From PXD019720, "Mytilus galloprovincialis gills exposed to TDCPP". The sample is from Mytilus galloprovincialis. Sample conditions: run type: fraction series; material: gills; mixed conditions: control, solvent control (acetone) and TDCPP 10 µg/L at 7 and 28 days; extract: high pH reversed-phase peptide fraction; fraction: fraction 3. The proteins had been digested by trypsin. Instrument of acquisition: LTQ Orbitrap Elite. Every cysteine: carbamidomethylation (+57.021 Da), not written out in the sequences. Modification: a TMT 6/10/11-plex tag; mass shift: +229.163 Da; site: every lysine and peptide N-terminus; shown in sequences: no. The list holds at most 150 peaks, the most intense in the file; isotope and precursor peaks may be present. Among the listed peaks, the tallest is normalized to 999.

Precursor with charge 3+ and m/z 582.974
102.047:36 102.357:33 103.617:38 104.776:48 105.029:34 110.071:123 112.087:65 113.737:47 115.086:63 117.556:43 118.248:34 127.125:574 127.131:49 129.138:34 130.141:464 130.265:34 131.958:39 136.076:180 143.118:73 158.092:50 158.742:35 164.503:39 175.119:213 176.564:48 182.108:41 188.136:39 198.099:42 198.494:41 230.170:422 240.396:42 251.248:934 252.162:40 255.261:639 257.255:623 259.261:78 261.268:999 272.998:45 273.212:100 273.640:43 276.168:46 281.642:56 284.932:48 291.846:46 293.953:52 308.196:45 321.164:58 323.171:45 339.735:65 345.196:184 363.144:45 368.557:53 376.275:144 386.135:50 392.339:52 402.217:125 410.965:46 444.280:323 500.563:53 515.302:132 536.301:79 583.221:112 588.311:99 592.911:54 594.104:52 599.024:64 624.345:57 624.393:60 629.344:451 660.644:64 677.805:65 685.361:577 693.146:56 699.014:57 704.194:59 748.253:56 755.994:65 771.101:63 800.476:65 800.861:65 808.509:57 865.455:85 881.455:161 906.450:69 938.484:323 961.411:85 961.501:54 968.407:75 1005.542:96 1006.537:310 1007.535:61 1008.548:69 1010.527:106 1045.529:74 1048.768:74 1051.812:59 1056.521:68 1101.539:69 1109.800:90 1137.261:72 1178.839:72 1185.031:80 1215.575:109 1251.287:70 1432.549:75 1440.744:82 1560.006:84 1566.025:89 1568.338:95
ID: DGINYGGRPGPASTR [99%]
Modifications: only the fixed ones
Calculated mass: 1745.9012 Da
Cleavages seen: 9 of 14
Protein: Uncharacterized protein (MGAL_10B091485, A0A8B6GL80)
Location: 86-100
Stretches of unproven order: Y5-G7, G10-S13
Peaks accounted for: immonium R-17 = 112.09, tag reporter = 127.13, tag reporter = 127.13, tag reporter = 129.14, tag reporter = 130.14, immonium Y = 136.08, y1-17 = 158.09, y1 = 175.12, whole tag = 230.17, y2 = 276.17, internal PGPA = 323.17, b1 = 345.20, b2 = 402.22, b3 = 515.30, y6 = 588.31, b4 = 629.34, y7 = 685.36, y9-17 = 881.46, b7 = 906.45, y10-17 = 938.48, b8-17 = 1045.53, y11-17 = 1101.54, y12-17 = 1215.58